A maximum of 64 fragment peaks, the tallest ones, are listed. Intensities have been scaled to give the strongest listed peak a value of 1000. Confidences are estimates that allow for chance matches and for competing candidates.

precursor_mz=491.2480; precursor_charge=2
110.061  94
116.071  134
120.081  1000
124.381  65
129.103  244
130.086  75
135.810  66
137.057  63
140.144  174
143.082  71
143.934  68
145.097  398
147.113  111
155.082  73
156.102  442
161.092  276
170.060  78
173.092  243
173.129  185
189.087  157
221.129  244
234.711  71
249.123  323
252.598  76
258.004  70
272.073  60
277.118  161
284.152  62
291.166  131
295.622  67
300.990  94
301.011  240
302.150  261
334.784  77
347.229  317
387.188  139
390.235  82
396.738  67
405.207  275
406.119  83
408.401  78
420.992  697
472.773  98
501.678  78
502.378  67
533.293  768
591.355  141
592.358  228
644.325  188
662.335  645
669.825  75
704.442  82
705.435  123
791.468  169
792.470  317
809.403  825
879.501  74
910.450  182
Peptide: ATFEGEK[+72.0211]K
Confidence in the match: 90%
Next best: none
Modified residues: lactylation on K7 | Calculated monoisotopic mass: 980.4815 Da | Explained intensity: 55% | Cleavages seen: 6 of 7 | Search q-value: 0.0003 | Source protein: Calreticulin (LOC113214535, A0A6J1TDB1) | Residues: 348-355 | Residues the ladder does not order: G5-E6
Annotation: y1 (147.113), y2 (347.229), y4 (533.293), y5 (662.335), y6 (809.403), y6(2+) (405.207), y7 (910.450), b2 (173.092), y1-H2O (129.103), y1-NH3 (130.086), y5-H2O (644.325), b2-H2O (155.082), b3-H2O (302.150), a2 (145.097), int(TF-CO) (221.129), int(TF) (249.123), int(FE) (277.118), int(GEK[+72.0211]) (387.188), immonium F (120.081)

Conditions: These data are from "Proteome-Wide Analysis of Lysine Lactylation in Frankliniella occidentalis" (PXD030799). Biological source: Frankliniella sp. BIOUG14947-G11. Experimental condition: material: whole insect; extract: anti-lactyllysine immunoaffinity enrichment. enzyme=trypsin. Instrument used: Q Exactive HF. Fragmentation used: HCD.